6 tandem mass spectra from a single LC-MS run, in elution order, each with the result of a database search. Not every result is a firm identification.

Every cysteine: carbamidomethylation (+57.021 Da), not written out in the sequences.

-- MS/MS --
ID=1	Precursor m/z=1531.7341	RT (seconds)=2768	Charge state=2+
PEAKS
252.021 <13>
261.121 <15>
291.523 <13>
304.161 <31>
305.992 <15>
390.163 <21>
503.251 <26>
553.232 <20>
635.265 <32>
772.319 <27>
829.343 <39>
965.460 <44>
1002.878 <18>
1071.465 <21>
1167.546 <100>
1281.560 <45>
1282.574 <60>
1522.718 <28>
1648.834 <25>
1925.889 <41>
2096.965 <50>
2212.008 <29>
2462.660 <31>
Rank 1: LPYEYALDGISNTQTINPGALGHSEDER isolated at M+2 0.55; alternatively LPYEYALDGISNTQTIN[Deamidated]PGALGHSEDER isolated at M+1 0.25; alternatively LPYEYALDGISN[Deamidated]TQTINPGALGHSEDER isolated at M+1 0.05
Either deamidation, or the instrument picked a heavier isotope.
Explained peaks for the first candidate: y11 (1167.546), y12+i (1282.574), y12 (1281.560), b8 (965.460), y18 (1925.889), y7 (829.343), y5 (635.265), y2 (304.161), y6 (772.319), b4 (503.251), internal-PYE (390.163), internal-PYEY (553.232), internal-PY (261.121)

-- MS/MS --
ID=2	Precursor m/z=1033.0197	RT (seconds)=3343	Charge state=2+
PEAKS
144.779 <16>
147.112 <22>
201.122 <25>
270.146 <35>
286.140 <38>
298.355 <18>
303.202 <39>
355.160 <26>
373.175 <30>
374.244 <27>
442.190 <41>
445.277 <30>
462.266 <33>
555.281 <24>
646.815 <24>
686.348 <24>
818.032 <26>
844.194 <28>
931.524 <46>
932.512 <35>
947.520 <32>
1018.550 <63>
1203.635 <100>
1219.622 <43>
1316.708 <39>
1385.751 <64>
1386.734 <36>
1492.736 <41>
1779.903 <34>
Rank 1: no confident match

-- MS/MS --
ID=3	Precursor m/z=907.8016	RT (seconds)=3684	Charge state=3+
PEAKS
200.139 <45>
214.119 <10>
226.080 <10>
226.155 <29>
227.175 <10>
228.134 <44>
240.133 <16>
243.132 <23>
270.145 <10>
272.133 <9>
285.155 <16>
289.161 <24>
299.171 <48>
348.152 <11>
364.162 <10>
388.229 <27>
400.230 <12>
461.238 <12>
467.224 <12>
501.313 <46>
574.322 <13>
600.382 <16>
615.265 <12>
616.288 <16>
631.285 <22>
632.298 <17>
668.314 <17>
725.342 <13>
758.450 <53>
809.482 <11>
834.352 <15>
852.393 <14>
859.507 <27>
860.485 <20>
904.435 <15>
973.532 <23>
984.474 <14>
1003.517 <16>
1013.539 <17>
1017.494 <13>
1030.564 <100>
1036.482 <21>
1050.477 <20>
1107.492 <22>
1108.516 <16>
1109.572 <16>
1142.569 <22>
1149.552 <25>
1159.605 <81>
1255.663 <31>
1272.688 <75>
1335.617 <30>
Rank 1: NLASNMGYQAVNAILEGNTGTVIVNR isolated at M+2 0.95; alternatively NLASNMGYQAVN[Deamidated]AILEGNTGTVIVNR isolated at M+1 0.05
Either deamidation, or the instrument picked a heavier isotope.
Explained peaks for the first candidate: y10 (1030.564), y11 (1159.605), y12 (1272.688), y7 (758.450), b3 (299.171), y4 (501.313), a2 (200.139), b2 (228.134), y12-17 (1255.663), y3 (388.229), y2 (289.161), y9 (973.532), internal-LE (243.132), b6 (631.285), y11-17 (1142.569), y10-17 (1013.539), y5 (600.382), internal-AVN (285.155), internal-IL (227.175), internal-VN (214.119), y2-17 (272.133)

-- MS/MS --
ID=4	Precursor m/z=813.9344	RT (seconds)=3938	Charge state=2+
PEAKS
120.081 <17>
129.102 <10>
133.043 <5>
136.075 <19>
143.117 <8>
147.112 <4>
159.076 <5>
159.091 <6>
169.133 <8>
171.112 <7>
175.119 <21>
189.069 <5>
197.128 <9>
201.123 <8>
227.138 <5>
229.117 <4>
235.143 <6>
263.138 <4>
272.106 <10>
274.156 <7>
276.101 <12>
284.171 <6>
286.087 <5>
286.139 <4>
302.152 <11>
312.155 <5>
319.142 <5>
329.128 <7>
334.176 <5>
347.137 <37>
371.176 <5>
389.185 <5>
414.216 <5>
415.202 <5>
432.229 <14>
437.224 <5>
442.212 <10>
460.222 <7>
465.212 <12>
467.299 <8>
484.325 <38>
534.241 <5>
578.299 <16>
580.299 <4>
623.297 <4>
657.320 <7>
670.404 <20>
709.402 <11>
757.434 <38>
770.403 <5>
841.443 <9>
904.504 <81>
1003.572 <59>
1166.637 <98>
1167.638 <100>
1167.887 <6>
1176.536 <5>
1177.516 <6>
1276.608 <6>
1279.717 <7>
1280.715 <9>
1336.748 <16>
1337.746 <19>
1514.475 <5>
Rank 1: ASMGIYVFSWPVLR isolated at M+1 0.99
Explained peaks: y9+i (1167.638), y9 (1166.637), y7 (904.504), y8 (1003.572), y4 (484.325), y6 (757.434), b4 (347.137), y1 (175.119), y5 (670.404), imm Y (136.075), y11+i (1337.746), imm F (120.081), y11 (1336.748), a5 (432.229), internal-SMG (276.101), internal-MGI (302.152), b5-18 (442.212), b3-18 (272.106), y10+i (1280.715), internal-PV (197.128), internal-PV-28 (169.133), y4-17 (467.299), internal-GI-28 (143.117), y10 (1279.717), b5 (460.222), internal-GI (171.112), b4-18 (329.128), internal-YV-28 (235.143), imm W (159.091), internal-MG (189.069), internal-GIY (334.176), internal-SMGI (389.185), b2 (159.076), a4 (319.142), internal-YV (263.138)

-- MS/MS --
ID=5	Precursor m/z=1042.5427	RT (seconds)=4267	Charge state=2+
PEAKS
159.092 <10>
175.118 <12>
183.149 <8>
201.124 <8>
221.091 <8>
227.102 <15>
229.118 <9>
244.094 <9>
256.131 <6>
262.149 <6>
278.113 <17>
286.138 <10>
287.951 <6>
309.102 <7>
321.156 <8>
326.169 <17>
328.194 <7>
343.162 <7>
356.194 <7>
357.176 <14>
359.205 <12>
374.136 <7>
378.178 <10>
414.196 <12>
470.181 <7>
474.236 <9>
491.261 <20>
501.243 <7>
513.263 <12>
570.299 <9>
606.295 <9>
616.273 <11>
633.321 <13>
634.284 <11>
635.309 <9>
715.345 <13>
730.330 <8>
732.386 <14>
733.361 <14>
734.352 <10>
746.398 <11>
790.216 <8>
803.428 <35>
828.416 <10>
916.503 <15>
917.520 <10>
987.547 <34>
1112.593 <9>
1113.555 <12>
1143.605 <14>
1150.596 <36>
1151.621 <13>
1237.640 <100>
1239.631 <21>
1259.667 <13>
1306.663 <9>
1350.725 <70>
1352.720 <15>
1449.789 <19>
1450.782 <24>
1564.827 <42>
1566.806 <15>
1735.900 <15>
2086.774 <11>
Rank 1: YGGAGLDVISYAIAVEELSR isolated at M+1 0.99
Explained peaks: y11 (1237.640), y12 (1350.725), y14 (1564.827), y10 (1150.596), y7 (803.428), y9 (987.547), b15 (1450.782), y13 (1449.789), b3 (278.113), y8 (916.503), internal-AGLD (357.176), y6 (732.386), b8 (733.361), y5 (633.321), b8-18 (715.345), y1 (175.118), b7-18 (616.273), b7 (634.284), internal-GLD (286.138), b9-18 (828.416), internal-LD (229.118), b2 (221.091), internal-IS (201.124), b6-18 (501.243), y2 (262.149)

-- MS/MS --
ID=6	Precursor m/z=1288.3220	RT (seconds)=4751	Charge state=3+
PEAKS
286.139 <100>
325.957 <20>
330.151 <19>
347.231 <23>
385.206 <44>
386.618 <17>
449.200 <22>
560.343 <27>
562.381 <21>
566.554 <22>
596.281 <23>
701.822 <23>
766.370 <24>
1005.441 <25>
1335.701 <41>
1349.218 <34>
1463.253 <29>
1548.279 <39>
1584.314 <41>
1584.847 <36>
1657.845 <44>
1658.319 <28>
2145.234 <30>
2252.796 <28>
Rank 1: GVEVYFAGN[Deamidated]NISSDYVQNLIDIIGNRDFSVNVISK isolated at M+2 0.20; alternatively GVEVYFAGNNISSDYVQN[Deamidated]LIDIIGNRDFSVNVISK isolated at M+2 0.15; alternatively GVEVYFAGNN[Deamidated]ISSDYVQNLIDIIGNRDFSVNVISK isolated at M+2 0.15
Explained peaks for the first candidate: b3 (286.139), b4 (385.206), y12 (1335.701), y28(2+) (1548.279), y5 (560.343), b7 (766.370), y3 (347.231), internal-DFSV (449.200)

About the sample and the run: Species listed for the study: Anaerostipes caccae and Pseudoramibacter alactolyticus. Conditions of this sample: material: cells; time: mid-exponential phase. The sample was digested using trypsin. The fragmentation method was HCD, and the measurements were made on Q Exactive.